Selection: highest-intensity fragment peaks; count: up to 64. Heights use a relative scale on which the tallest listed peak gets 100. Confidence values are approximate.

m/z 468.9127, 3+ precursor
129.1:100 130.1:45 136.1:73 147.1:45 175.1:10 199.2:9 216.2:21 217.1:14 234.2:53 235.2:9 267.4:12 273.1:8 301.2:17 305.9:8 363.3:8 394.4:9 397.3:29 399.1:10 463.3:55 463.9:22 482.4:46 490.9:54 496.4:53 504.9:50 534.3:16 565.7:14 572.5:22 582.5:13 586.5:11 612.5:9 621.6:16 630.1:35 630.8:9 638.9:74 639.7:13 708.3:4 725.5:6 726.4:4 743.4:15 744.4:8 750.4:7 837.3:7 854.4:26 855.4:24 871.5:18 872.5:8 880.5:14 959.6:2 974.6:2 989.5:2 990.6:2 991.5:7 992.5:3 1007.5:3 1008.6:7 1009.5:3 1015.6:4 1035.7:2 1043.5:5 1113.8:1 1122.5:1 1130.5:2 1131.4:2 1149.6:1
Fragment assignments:
147.1  y(1)
234.2  y(2)
397.3  y(3)
199.2  y(3)++
534.3  y(4)
750.4  y(6)
1007.5  y(8)
582.5  y(9)++
638.9  y(10)++
871.5  b(7)
1008.6  b(8)
504.9  b(8)++
586.5  b(9)++
630.1  b(10)++
129.1  y(1)-H2O
216.2  y(2)-H2O
725.5  b(6)-NH3
854.4  b(7)-NH3
991.5  b(8)-NH3
463.3  p-H2O+++
136.1  immonium Y
726.4  b(6)-NH3 isotope
872.5  b(7) isotope
992.5  b(8)-NH3 isotope
1009.5  b(8) isotope
Matches:
- KLREQSEHYSK, 99%
PTMs: none; Molecular formula: C60H97N19O20; Monoisotopic mass: 1403.7157 Da; Intensity explained: 57%; Source protein: Serine/threonine-protein kinase MRCK alpha (CDC42BPA, Q5VT25); Position in protein: 647-657

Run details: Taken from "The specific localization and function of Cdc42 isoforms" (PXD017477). The biological source of the sample is Homo sapiens. Recorded for this sample: strain: HEK; material: cell lysate; extract: GFP-Trap immunoprecipitation, on-bead trypsin/LysC digest; time: 2 days after transfection. Proteolysis was carried out with trypsin. MS instrument: Orbitrap Fusion | fragmentation: HCD. Low-resolution MS/MS; allow 0.5 m/z on fragment masses.